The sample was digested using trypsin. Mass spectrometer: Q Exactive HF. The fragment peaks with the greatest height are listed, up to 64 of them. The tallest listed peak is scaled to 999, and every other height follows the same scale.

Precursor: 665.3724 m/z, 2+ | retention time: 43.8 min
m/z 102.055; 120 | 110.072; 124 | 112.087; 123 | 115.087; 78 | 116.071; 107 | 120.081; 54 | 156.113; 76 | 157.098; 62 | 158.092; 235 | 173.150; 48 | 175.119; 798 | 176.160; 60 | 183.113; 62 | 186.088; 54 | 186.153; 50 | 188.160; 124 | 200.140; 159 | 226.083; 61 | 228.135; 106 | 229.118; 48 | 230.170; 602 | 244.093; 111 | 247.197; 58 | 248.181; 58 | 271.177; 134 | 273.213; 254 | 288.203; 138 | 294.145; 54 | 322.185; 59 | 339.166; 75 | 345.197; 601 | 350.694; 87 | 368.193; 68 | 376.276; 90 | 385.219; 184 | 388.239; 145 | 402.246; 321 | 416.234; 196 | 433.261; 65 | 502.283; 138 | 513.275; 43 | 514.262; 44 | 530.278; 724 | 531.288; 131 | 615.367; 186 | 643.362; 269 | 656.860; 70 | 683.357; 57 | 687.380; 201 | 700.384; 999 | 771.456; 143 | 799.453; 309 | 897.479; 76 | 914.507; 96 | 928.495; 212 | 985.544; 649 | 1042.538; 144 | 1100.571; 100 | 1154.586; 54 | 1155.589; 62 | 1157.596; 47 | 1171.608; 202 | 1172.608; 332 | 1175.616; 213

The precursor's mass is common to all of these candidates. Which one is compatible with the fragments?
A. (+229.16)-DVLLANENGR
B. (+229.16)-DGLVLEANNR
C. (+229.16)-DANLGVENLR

Candidate C, (+229.16)-DANLGVENLR. Ion matches (b and y): 3 for A, 3 for B and 15 for C.

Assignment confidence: 0.99
Fragment annotation:
175.119: y1 +R
288.203: y2 +L
402.246: y3 +N
531.288: y4 +E
687.380: y6 +GV
914.507: y8 +NL
985.544: y9 +A
345.197: b1 +(+229.16)-D
416.234: b2 +A
530.278: b3 +N
643.362: b4 +L
700.384: b5 +G
799.453: b6 +V
928.495: b7 +E
1042.538: b8 +N
158.092: y1-NH3
271.177: y2-NH3
385.219: y3-NH3
513.275: y4-H2O
514.262: y4-NH3
897.479: y8-NH3
683.357: b5-NH3
388.239: a2
502.283: a3
615.367: a4
771.456: a6
656.860: prec-NH3²⁺
157.098: internal GV
186.088: internal AN
200.140: internal NL-CO
226.083: internal EN-H2O
228.135: internal NL
229.118: internal VE
244.093: internal EN
102.055: E immonium
112.087: R-NH3 immonium
230.170: tag ion